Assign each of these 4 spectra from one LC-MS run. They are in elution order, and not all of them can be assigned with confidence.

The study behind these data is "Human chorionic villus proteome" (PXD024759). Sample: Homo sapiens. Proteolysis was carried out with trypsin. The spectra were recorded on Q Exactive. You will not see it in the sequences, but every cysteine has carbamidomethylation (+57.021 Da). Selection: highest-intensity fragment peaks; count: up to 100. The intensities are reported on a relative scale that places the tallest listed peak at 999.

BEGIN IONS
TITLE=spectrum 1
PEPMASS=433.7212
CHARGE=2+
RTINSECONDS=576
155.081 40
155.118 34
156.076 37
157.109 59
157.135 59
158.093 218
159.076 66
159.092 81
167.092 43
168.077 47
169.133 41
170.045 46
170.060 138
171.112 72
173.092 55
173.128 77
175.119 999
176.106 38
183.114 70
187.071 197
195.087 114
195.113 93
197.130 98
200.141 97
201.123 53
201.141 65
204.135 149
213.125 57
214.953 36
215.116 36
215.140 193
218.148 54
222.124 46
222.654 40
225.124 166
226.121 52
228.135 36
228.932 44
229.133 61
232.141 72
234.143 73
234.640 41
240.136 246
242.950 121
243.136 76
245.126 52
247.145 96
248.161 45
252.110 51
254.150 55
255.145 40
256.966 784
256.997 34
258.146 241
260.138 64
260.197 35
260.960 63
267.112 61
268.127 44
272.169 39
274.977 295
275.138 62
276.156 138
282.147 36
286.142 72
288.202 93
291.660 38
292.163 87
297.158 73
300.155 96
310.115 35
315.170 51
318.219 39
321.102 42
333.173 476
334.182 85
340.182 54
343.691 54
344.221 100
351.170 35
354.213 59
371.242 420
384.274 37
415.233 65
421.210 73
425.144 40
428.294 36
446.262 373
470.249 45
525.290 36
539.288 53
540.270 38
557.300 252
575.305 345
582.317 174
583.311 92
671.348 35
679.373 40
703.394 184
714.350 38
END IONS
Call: unknown
Measured neutral mass: 865.428 Da

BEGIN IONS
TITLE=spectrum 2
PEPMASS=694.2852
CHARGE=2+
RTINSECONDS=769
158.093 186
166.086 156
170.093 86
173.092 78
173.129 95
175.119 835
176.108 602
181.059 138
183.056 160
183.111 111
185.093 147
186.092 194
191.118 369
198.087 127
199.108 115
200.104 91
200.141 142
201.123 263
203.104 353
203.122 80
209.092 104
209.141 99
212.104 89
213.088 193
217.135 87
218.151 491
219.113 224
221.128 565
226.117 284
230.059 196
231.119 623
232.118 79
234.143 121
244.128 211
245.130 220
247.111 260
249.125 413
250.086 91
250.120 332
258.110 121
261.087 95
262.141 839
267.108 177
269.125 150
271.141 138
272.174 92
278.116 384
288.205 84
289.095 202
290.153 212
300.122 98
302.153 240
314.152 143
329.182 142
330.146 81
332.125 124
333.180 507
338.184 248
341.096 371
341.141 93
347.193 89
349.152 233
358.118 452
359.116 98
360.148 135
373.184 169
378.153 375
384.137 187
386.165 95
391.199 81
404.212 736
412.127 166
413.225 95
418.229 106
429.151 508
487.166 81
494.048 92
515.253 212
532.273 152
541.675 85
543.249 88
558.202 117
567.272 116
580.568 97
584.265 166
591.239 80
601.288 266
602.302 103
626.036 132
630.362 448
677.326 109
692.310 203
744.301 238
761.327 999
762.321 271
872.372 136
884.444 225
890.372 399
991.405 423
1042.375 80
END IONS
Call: no confident match
Measured neutral mass: 1386.556 Da

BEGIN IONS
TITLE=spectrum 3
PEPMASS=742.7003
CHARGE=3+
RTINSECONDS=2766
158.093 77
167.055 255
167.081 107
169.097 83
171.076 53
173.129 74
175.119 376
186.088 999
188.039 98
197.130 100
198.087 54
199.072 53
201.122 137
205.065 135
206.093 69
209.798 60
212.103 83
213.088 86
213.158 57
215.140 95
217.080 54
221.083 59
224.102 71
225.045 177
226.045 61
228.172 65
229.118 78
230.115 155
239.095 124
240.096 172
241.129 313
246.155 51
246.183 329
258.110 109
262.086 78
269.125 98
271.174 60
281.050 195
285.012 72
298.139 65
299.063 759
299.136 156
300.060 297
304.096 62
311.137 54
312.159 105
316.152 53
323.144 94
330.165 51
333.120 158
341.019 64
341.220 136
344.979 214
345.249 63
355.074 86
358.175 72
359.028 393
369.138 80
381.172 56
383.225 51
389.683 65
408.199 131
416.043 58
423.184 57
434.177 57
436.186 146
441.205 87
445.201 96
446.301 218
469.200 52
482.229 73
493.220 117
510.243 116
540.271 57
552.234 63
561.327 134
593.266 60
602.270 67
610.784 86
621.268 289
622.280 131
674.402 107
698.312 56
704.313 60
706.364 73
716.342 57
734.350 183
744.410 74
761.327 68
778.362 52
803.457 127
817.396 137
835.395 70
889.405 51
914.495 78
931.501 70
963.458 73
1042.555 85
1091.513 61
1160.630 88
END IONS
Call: no confident match
Measured neutral mass: 2225.079 Da

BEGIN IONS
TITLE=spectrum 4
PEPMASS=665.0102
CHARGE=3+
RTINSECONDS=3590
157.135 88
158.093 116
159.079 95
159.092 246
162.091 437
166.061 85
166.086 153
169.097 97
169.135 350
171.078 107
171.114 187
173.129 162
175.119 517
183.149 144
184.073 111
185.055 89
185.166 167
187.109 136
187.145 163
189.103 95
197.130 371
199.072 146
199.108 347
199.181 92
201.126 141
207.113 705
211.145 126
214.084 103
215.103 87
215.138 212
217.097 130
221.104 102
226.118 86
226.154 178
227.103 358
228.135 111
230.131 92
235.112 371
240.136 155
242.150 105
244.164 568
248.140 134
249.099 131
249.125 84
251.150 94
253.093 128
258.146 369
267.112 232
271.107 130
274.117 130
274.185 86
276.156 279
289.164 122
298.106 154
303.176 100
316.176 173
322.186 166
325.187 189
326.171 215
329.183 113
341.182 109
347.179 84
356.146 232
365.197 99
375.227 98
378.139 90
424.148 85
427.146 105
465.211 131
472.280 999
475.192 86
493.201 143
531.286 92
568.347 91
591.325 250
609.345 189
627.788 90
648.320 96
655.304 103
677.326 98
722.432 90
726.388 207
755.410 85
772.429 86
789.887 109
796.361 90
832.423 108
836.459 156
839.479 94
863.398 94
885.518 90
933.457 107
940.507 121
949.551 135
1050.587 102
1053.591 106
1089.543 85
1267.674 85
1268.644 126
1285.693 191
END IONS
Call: unassigned
Measured neutral mass: 1992.009 Da